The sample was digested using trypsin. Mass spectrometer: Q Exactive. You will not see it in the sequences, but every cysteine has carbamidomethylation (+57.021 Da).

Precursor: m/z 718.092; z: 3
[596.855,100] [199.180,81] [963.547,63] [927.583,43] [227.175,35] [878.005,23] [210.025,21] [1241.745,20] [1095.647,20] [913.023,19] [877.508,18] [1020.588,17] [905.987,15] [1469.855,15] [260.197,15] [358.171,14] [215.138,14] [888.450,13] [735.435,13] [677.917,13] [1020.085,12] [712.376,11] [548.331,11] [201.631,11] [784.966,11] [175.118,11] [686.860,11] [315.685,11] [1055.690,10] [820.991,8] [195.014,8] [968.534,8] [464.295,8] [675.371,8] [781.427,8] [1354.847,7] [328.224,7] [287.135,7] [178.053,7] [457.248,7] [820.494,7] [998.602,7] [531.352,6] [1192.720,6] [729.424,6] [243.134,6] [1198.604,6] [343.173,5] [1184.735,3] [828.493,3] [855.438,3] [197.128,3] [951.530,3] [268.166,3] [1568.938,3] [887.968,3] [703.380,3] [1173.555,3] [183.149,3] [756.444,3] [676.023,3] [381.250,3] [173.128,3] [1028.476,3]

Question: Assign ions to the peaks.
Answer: 260.20 y2 +LK; 531.35 y5 +SAI; 927.58 y9; 464.30 y9++; 1055.69 y10 +K; 1184.74 y11 +E; 1241.75 y12 +G; 1354.85 y13 +L; 677.92 y13++; 1469.86 y14 +D; 735.44 y14++; 1568.94 y15 +V; 784.97 y15++; 820.49 y16++ +A; 877.51 y17++ +N; 913.02 y18++ +A; 963.55 y19++ +T; 1020.09 y20++ +L; 227.18 b2 +IL; 328.22 b3 +T; 968.53 b10; 381.25 b4-H2O; 951.53 b10-NH3; 199.18 a2; 197.13 internal-LT-H2O; 215.14 internal-LT; 287.14 internal-TAN; 358.17 internal-TANA; 820.99 y16++ 13C; 878.01 y17++ 13C; 1020.59 y20++ 13C

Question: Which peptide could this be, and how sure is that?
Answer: ILTANAVDLGEKPSVLSAILK
Probability: 99%

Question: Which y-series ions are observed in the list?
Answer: y2, y5, y9, y10, y11, y12, y13, y14, y15, y16, y17, y18, y19 and y20.

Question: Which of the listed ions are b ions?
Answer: b2, b3 and b10.